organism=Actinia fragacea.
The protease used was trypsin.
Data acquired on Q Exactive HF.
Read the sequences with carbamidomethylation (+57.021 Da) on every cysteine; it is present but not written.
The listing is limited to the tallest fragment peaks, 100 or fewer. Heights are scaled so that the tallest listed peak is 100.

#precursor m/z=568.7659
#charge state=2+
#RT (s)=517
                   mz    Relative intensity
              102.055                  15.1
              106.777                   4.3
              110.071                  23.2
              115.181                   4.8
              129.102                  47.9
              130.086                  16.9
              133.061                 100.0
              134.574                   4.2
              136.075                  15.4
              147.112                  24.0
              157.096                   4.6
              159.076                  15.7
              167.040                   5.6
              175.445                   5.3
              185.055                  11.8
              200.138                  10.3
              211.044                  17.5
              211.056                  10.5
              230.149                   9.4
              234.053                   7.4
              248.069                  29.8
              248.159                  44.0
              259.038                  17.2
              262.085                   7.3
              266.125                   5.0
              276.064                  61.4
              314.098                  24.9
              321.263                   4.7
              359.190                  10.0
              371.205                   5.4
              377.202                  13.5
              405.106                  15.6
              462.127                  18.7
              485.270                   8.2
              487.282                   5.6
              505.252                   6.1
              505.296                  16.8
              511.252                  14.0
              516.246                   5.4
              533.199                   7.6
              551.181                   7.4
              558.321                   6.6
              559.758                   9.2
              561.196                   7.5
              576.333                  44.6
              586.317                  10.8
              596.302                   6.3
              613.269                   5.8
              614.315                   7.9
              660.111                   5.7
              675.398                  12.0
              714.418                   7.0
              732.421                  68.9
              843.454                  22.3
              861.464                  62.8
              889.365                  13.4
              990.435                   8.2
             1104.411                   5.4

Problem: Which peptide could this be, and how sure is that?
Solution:
1. DCEGVAKETK [99%]

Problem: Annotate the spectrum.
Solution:
m/z 102.055: Imm-E
m/z 129.102: y1-H2O
m/z 130.086: y1-NH3
m/z 147.112: y1
m/z 157.096: int(GV)
m/z 200.138: int(AK)
m/z 230.149: y2-H2O
m/z 248.069: a2
m/z 248.159: y2
m/z 276.064: b2
m/z 359.190: y3-H2O
m/z 377.202: y3
m/z 405.106: b3
m/z 462.127: b4
m/z 487.282: y4-H2O
m/z 505.296: y4
m/z 511.252: y9++
m/z 533.199: a5
m/z 558.321: y5-H2O
m/z 559.758: parent-H2O++
m/z 561.196: b5
m/z 576.333: y5
m/z 675.398: y6
m/z 714.418: y7-H2O
m/z 732.421: y7
m/z 843.454: y8-H2O
m/z 861.464: y8
m/z 889.365: b8

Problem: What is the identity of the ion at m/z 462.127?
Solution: The peak at m/z 462.127 belongs to b4, i.e. the first 4 residues (DCEG), charge 1+.

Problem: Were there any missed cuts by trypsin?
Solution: Count: 1. Location: after K7.

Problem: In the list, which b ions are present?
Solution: b2, b3, b4, b5 and b8.